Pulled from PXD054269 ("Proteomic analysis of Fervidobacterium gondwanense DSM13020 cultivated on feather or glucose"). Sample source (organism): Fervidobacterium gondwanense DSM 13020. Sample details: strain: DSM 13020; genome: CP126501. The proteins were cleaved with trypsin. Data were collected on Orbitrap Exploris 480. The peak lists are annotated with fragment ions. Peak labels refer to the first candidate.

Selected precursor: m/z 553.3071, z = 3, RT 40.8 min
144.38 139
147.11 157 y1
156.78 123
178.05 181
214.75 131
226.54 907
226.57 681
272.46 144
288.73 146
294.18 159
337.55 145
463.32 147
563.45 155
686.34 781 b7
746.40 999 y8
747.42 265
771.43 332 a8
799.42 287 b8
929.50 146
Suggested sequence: ARAAAMNIIPTTTGAAK (probable, 90%)
Mods: none; Elemental formula: C70H124N22O22S; Monoisotopic mass: 1656.8981 Da; Mass error: +0.8 ppm; Share of listed intensity explained: 42%; Bond coverage: 4 of 16; From protein: Glyceraldehyde-3-phosphate dehydrogenase (SAMN02745226_01588, A0A1M7T5U4); Observed mass: 1656.899 Da; Order taken from the database: A1-N7, P10-A16